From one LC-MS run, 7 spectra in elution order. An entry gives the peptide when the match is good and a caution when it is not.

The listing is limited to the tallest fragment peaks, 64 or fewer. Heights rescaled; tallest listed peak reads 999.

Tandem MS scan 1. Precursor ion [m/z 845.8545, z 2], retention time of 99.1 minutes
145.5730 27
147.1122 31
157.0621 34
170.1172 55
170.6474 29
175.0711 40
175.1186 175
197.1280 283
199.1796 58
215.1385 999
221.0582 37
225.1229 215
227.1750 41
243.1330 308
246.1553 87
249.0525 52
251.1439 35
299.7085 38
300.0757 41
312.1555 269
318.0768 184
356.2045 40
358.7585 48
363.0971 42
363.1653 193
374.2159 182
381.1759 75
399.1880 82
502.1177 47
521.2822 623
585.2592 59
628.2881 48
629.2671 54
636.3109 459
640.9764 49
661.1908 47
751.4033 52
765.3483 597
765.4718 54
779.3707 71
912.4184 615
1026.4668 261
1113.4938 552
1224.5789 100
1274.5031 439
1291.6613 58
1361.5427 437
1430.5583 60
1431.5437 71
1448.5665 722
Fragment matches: 175.12: y1 | 246.16: y2 | 374.22: y3 | 521.28: y4 | 636.31: y5 | 765.35: y6 | 912.42: y7 | 1274.50: y10 | 1361.54: y11 | 1448.57: y12 | 243.13: b2 | 356.20: y3-H2O | 1430.56: y12-H2O | 1431.54: y12-NH3 | 225.12: b2-H2O | 312.16: b3-H2O | 399.19: b4-H2O | 215.14: a2 | 157.06: SS-H2O internal | 175.07: SS internal | 363.10: C[Carbamidomethyl]SN[Deamidated] internal
Ranked matches:
1. EISSC[Carbamidomethyl]SN[Deamidated]FEDFQAR	35%

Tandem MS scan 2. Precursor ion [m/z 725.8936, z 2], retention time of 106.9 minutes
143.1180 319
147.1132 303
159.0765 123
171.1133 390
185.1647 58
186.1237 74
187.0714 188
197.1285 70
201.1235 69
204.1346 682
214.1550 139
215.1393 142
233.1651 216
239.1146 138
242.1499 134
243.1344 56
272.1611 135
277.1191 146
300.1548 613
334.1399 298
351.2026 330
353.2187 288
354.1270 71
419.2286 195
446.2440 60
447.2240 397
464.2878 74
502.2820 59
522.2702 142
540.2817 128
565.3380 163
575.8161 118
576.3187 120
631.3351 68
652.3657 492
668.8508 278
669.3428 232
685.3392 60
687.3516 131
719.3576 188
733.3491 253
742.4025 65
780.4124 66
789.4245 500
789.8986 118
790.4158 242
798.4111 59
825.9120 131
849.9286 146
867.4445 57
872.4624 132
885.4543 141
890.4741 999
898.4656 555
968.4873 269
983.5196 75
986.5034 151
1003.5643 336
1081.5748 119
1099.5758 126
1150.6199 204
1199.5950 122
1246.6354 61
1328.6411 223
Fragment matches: 147.11: y1 | 204.13: y2 | 351.20: y3 | 464.29: y4 | 565.34: y5 | 652.37: y6 | 789.42: y7 | 890.47: y8 | 1003.56: y9 | 502.28: y9(2+) | 1150.62: y10 | 575.82: y10(2+) | 668.85: y12(2+) | 171.11: b2 | 300.15: b3 | 447.22: b4 | 798.41: b7 | 885.45: b8 | 986.50: b9 | 1099.58: b10 | 1246.64: b11 | 186.12: y2-H2O | 872.46: y8-H2O | 631.34: y11-H2O(2+) | 780.41: b7-H2O | 867.44: b8-H2O | 968.49: b9-H2O | 1081.57: b10-H2O | 143.12: a2 | 272.16: a3 | 419.23: a4 | 159.08: GE-CO internal | 187.07: GE internal | 197.13: IT-H2O internal | 215.14: IT internal | 239.11: TH internal | 277.12: EF internal | 334.14: GEF internal | 576.32: y10(2+) isotope
Ranked matches:
1. LGEFITHSTLFGK selected as M+1	99%

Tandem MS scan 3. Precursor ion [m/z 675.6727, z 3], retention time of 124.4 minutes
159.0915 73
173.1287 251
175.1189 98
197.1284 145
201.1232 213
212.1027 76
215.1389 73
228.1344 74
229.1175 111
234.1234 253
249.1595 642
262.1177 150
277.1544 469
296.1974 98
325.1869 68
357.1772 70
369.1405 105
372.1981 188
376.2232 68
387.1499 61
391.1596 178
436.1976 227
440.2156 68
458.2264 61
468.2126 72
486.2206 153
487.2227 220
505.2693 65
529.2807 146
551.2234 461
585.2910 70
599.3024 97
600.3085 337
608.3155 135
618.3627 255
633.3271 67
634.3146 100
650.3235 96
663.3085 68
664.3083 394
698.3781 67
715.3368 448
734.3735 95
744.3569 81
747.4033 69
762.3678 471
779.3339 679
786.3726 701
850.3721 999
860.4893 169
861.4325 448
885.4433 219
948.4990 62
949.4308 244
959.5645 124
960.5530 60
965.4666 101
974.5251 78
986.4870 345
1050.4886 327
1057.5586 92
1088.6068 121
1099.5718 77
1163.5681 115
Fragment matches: 175.12: y1 | 436.20: y3 | 551.22: y4 | 664.31: y5 | 779.33: y6 | 850.37: y7 | 1050.49: y9 | 1163.57: y10 | 277.15: b2 | 376.22: b3 | 505.27: b4 | 634.31: b5 | 762.37: b7 | 861.43: b8 | 974.53: b9 | 372.20: y3-CH4SO | 487.22: y4-CH4SO | 600.31: y5-CH4SO | 715.34: y6-CH4SO | 786.37: y7-CH4SO | 885.44: y8-CH4SO | 986.49: y9-CH4SO | 1099.57: y10-CH4SO | 744.36: b7-H2O | 1057.56: b10-H2O | 249.16: a2 | 734.37: a7 | 173.13: TV-CO internal | 197.13: IT-H2O internal | 201.12: TV internal | 215.14: IT internal | 228.13: GAV internal | 229.12: VE internal | 357.18: EGAV internal | 387.15: EEGA internal
Ranked matches:
1. YLVEEGAVITVADIDM[Oxidation]NR selected as M+1	99%

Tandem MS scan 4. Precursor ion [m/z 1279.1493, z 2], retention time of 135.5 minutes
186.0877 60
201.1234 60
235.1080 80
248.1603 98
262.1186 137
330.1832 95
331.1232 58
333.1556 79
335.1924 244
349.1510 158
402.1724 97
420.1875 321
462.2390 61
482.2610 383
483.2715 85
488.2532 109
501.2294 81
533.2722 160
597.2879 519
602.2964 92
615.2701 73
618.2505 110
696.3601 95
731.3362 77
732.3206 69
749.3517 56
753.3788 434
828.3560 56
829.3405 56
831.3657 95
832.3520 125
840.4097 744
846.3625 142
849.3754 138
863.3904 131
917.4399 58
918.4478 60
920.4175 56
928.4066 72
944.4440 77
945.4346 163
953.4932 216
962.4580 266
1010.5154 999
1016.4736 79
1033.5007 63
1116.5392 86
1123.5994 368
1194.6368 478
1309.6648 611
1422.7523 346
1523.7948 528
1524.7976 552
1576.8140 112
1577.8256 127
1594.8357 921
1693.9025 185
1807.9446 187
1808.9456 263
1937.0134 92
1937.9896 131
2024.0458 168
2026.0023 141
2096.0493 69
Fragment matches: 248.16: y2 | 335.19: y3 | 482.26: y4 | 597.29: y5 | 696.36: y6 | 753.38: y7 | 840.41: y8 | 953.49: y9 | 1010.52: y10 | 1123.60: y11 | 1194.64: y12 | 1309.66: y13 | 1422.75: y14 | 1523.79: y15 | 1594.84: y16 | 1693.90: y17 | 1807.94: y18 | 201.12: b2 | 462.24: b4 | 533.27: b5 | 749.35: b7 | 863.39: b8 | 962.46: b9 | 1033.50: b10 | 1576.81: y16-H2O | 330.18: b3-H2O | 602.30: b6-H2O | 731.34: b7-H2O | 732.32: b7-NH3 | 846.36: b8-NH3 | 944.44: b9-H2O | 945.43: b9-NH3 | 1016.47: b10-NH3 | 1116.54: b11-H2O | 186.09: NA internal | 235.11: SF internal | 262.12: FN internal | 331.12: SEN internal | 333.16: FNA internal | 349.15: SFN internal | 420.19: SFNA internal | 1524.80: y15 isotope | 1577.83: y16-H2O isotope | 1808.95: y18 isotope
Ranked matches:
1. ISFNASENVATLDALGLSGVDFSTK selected as M+1	99%

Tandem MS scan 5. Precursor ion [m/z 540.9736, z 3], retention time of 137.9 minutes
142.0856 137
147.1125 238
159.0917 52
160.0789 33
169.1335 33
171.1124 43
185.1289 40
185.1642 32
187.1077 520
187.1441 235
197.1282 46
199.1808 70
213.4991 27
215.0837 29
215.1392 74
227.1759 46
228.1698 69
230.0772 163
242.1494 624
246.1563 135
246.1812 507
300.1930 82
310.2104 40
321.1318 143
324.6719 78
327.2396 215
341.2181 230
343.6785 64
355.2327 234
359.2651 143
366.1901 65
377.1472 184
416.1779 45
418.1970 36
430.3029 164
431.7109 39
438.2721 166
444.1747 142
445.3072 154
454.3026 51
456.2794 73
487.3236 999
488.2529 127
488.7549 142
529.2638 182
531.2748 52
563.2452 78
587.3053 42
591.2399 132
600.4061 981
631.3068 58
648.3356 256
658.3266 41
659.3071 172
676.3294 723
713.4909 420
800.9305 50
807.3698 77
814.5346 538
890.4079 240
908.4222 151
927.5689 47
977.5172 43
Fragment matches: 147.11: y1 | 246.18: y2 | 359.27: y3 | 430.30: y4 | 487.32: y5 | 600.41: y6 | 713.49: y7 | 814.53: y8 | 300.19: b2 | 529.26: b4 | 676.33: b5 | 807.37: b6 | 908.42: b7 | 228.17: y2-H2O | 927.57: y9-H2O | 142.09: b2-NH3(2+) | 658.33: b5-H2O | 659.31: b5-NH3 | 890.41: b7-H2O | 587.31: b10-H2O(2+) | 648.34: a5 | 171.11: LG internal | 185.13: AI internal | 187.14: TL-CO internal | 197.13: TL-H2O internal | 199.18: LL-CO internal | 215.14: TL internal | 227.18: LL internal | 230.08: DN internal | 242.15: LGA internal | 341.22: GAIV internal | 355.23: LLGA internal | 377.15: DNF internal | 416.18: K[Carboxymethyl]DN internal | 563.25: K[Carboxymethyl]DNF internal
Ranked matches:
1. LK[Carboxymethyl]DNFMTLLGAIVK	70%

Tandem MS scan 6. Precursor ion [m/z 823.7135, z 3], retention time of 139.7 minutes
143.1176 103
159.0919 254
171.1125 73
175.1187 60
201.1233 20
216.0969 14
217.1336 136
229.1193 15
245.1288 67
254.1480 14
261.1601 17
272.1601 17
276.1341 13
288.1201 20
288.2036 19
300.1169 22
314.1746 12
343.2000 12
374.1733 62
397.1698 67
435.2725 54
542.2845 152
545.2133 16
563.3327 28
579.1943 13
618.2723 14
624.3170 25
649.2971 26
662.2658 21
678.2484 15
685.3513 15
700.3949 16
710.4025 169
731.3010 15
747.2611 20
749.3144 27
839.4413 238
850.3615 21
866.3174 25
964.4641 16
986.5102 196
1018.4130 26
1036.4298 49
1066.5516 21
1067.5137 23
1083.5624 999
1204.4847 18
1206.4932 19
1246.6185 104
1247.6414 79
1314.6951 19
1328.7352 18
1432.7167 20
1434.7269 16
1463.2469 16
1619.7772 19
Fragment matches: 175.12: y1 | 288.20: y2 | 435.27: y3 | 563.33: y4 | 710.40: y5 | 839.44: y6 | 986.51: y7 | 1083.56: y8 | 542.28: y8(2+) | 1246.62: y9 | 1432.72: y10 | 171.11: b2 | 272.16: b3 | 618.27: b7 | 749.31: b8 | 850.36: b9 | 1036.43: b11 | 254.15: b3-H2O | 731.30: b8-H2O | 1018.41: b11-H2O | 1204.48: b12-H2O | 143.12: a2 | 201.12: VT internal | 217.13: PF-CO internal | 245.13: PF internal | 261.16: FL internal | 276.13: FQ internal | 288.12: TAD internal | 374.17: PFE internal | 649.30: PFEFQ internal | 159.09: imm W
Ranked matches:
1. AVTSSDGMTADWYPFEFQFLR selected as M+1	99%

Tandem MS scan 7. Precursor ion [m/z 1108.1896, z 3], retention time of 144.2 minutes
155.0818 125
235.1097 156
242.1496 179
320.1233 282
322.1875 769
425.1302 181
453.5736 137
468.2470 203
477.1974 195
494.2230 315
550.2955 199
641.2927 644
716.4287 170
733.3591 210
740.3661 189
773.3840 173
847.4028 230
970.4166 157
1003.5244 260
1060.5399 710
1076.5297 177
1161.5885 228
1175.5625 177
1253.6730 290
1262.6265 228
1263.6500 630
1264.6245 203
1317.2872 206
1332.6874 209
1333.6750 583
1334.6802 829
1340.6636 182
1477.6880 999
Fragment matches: 322.19: y2 | 550.30: y4 | 1003.52: y8 | 1060.54: y9 | 1161.59: y10 | 1262.63: y11 | 1333.68: y12 | 320.12: b3 | 235.11: a2 | 477.20: PYDT internal | 1334.68: y12 isotope
Ranked matches:
1. DFGLDDSYPYDTLEQNIATTGPQLDLDFR selected as M+3	85%

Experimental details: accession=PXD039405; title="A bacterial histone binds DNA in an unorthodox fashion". Recorded for this sample: organism: Bdellovibrio bacteriovorus; material: cells; extract: whole cell extract; method: Q Exactive, HCD, 120 min gradient. Enzyme used for proteolysis: trypsin. Fragmentation type: HCD.